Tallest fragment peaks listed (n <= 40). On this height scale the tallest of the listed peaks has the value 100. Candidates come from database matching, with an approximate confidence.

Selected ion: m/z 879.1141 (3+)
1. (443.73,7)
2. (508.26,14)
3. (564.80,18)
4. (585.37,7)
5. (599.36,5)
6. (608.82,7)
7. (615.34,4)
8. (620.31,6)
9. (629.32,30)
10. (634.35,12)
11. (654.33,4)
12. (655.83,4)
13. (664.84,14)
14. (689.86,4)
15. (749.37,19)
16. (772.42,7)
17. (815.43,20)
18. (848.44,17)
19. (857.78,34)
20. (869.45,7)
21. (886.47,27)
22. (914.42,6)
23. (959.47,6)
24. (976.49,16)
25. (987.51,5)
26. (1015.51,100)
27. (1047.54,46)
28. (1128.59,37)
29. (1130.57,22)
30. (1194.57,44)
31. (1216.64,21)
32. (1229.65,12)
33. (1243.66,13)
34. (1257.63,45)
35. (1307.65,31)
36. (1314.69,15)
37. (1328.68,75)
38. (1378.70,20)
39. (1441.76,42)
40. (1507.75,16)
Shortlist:
- RLESLSEAELEALM[Oxidation]AQVDEEKTK (prob. 0.99)
Precursor error: +5.6 ppm; Bonds covered: 13 of 22; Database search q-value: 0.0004; Order not fixed by the main ion series: R1-L5, S6-E7, E19-K23
Peak labels: {"443.73": "b8^2", "508.26": "b9^2", "564.80": "b10^2", "599.36": "b5", "620.31": "b11-H2O^2", "629.32": "b11^2", "634.35": "y5", "654.33": "y11^2", "655.83": "b12-H2O^2", "664.84": "b12^2", "749.37": "y6", "815.43": "b7", "848.44": "y7", "857.78": "parent-CH4SO^3", "869.45": "b8-NH3", "886.47": "b8", "959.47": "y8-NH3", "976.49": "y8", "987.51": "a9", "1015.51": "b9", "1047.54": "y9", "1128.59": "b10", "1130.57": "y10-CH4SO", "1194.57": "y10", "1243.66": "y11-CH4SO", "1257.63": "b11", "1307.65": "y11", "1314.69": "y12-CH4SO", "1328.68": "b12", "1378.70": "y12", "1441.76": "b13", "1507.75": "y13"}

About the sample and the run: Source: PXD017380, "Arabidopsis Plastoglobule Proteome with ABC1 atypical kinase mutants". Source organism: Arabidopsis thaliana. The peptides come from proteins digested with trypsin. The instrument in this experiment was Q Exactive.